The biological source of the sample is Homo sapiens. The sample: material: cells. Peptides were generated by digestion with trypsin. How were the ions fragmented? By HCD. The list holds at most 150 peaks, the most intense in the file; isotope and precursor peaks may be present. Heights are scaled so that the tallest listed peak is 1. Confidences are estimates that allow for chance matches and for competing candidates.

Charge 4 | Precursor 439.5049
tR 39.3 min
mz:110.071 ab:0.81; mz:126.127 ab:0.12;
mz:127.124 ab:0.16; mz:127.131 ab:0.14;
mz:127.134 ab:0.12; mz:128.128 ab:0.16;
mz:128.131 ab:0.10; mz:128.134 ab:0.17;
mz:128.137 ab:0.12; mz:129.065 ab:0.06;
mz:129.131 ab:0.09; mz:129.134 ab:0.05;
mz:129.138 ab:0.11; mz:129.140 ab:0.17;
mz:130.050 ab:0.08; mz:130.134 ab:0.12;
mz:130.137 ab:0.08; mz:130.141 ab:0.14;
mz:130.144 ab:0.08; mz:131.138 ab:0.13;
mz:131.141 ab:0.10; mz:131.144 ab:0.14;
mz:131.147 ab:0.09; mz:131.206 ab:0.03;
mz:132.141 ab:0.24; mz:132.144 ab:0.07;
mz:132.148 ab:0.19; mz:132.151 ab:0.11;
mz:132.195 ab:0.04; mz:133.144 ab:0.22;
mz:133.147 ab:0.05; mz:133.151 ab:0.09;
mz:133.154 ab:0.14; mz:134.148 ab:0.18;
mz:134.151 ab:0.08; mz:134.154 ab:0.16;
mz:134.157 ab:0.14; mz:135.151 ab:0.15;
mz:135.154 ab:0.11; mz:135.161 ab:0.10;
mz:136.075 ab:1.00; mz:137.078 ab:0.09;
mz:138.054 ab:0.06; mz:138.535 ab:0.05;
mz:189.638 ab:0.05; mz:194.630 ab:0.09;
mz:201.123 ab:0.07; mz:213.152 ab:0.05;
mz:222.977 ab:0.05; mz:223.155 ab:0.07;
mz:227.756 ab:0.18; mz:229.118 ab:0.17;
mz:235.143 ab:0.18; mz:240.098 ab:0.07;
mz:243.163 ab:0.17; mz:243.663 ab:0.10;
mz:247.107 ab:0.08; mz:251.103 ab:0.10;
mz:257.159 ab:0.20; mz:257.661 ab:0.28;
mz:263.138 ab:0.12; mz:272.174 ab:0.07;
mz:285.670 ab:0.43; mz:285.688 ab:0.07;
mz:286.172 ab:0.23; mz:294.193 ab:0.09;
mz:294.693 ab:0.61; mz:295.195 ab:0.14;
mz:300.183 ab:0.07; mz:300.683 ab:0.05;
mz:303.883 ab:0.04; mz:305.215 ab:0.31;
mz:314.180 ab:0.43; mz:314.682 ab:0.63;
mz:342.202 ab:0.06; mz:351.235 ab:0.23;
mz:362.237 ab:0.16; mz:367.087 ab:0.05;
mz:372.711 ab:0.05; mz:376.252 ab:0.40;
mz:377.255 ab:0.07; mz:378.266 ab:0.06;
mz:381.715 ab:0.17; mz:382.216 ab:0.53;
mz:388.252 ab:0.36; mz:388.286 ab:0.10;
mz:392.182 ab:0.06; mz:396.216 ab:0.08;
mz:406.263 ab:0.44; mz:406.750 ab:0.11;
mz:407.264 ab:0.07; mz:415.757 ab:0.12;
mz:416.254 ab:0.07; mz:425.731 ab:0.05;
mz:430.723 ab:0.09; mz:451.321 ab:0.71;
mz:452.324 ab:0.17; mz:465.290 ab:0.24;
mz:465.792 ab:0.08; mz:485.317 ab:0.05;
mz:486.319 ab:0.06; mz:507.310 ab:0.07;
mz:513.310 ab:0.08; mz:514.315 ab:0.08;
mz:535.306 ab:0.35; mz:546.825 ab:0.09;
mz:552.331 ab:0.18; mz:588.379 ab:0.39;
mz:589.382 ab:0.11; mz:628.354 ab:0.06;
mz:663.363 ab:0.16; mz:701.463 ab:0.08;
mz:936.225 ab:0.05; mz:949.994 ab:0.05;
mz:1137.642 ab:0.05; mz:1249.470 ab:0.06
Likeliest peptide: (tmtpro)-TEQYVELHK(tmtpro) (0.99)
Mods: a TMTpro tag on the N-terminus and a TMTpro tag on K9
Mass error: +2.6 ppm
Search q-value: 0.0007
Protein's organism: Homo sapiens
Residues whose order the peaks leave open: none
Ion assignments: 451.321 (y1) | 588.379 (y2) | 294.693 (y2^2+) | 701.463 (y3) | 351.235 (y3^2+) | 415.757 (y4^2+) | 465.290 (y5^2+) | 546.825 (y6^2+) | 406.263 (b1) | 535.306 (b2) | 663.363 (b3) | 406.750 (y4-H2O^2+) | 378.266 (a1) | 507.310 (a2) | 201.123 (int. VE-CO) | 229.118 (int. VE) | 235.143 (int. YV-CO) | 263.138 (int. YV) | 342.202 (int. VEL) | 392.182 (int. YVE) | 110.071 (Imm-H) | 136.075 (Imm-Y) | 305.215 (tag ion) | 126.127 (reporter ion) | 127.124 (reporter ion) | 127.131 (reporter ion) | 127.134 (reporter ion) | 128.128 (reporter ion) | 128.131 (reporter ion) | 128.134 (reporter ion) | 128.137 (reporter ion) | 129.131 (reporter ion) | 129.134 (reporter ion) | 129.138 (reporter ion) | 129.140 (reporter ion) | 130.134 (reporter ion) | 130.137 (reporter ion) | 130.141 (reporter ion) | 130.144 (reporter ion) | 131.138 (reporter ion) | 131.141 (reporter ion) | 131.144 (reporter ion) | 131.147 (reporter ion) | 132.141 (reporter ion) | 132.144 (reporter ion) | 132.148 (reporter ion) | 132.151 (reporter ion) | 133.144 (reporter ion) | 133.147 (reporter ion) | 133.151 (reporter ion) | 133.154 (reporter ion) | 134.148 (reporter ion) | 134.151 (reporter ion) | 134.154 (reporter ion) | 134.157 (reporter ion) | 135.151 (reporter ion) | 135.154 (reporter ion) | 135.161 (reporter ion) | 137.078 (Imm-Y isotope) | 295.195 (y2^2+ isotope) | 407.264 (b1 isotope) | 452.324 (y1 isotope) | 465.792 (y5^2+ isotope) | 589.382 (y2 isotope)